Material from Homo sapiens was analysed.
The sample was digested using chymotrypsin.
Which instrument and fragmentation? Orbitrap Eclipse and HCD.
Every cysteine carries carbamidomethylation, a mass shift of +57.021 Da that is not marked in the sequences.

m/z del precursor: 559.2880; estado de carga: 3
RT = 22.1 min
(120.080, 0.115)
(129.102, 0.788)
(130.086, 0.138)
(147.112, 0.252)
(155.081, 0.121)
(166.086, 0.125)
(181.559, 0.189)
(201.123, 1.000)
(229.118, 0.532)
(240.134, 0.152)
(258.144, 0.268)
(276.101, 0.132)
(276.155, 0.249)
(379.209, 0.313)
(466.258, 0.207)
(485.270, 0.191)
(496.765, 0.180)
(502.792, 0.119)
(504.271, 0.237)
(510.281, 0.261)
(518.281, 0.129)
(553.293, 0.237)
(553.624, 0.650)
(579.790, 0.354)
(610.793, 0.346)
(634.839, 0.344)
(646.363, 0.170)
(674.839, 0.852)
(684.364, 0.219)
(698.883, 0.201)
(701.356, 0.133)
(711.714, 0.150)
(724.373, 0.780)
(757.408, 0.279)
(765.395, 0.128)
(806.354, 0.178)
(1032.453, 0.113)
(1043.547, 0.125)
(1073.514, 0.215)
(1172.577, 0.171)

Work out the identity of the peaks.
y1 at 147.11, y2 at 276.16, y4 at 518.28, y10++ at 610.79, y11++ at 674.84, y12++ at 724.37, b2 at 229.12, b9 at 1043.55, b10++ at 579.79, y1-H2O at 129.10, y1-NH3 at 130.09, y2-H2O at 258.14, y9-H2O at 1073.51, a2 at 201.12

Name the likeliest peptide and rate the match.
DLVKERSSQDLEEK
Probability correct: 99%
Other candidates: n/a

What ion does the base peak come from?
The peak at m/z 201.123 is a2: the first 2 residues (DL), charge 1+, minus CO.

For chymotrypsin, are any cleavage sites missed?
2, after L2 and L11.

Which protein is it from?
2-oxoglutarate dehydrogenase-like, mitochondrial (OGDHL, Q9ULD0), residues 897 to 910.

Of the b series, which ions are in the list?
b2, b9 and b10.